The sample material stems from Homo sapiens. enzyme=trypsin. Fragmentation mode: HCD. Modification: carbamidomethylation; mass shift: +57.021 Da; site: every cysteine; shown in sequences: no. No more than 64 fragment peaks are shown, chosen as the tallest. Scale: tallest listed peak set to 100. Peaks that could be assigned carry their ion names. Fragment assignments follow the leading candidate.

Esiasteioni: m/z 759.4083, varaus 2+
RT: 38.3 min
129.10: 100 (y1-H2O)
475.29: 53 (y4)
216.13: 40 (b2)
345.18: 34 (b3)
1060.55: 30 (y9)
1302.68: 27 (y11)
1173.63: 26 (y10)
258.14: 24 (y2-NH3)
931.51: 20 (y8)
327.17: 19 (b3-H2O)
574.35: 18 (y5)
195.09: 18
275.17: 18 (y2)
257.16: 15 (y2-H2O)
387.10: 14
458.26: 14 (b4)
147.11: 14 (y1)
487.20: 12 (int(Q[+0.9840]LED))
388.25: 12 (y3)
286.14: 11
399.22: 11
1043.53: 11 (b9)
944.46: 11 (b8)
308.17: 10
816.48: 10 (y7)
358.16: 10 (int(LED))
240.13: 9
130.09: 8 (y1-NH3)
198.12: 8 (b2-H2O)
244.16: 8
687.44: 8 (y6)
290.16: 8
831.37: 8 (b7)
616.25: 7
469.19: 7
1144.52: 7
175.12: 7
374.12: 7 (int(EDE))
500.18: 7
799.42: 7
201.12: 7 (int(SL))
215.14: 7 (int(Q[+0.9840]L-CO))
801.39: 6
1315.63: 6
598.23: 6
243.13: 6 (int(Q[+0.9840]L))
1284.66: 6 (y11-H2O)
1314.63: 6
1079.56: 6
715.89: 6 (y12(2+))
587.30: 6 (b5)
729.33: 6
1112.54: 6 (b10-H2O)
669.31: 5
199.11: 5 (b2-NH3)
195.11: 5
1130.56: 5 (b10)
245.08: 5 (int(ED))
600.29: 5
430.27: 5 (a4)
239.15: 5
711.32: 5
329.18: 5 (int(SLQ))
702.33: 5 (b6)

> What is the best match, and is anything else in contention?
SKQ[+0.9840]LEDELVSLQK
Confidence: 0.99

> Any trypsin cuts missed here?
The chain stayed uncut after K2, which makes 1.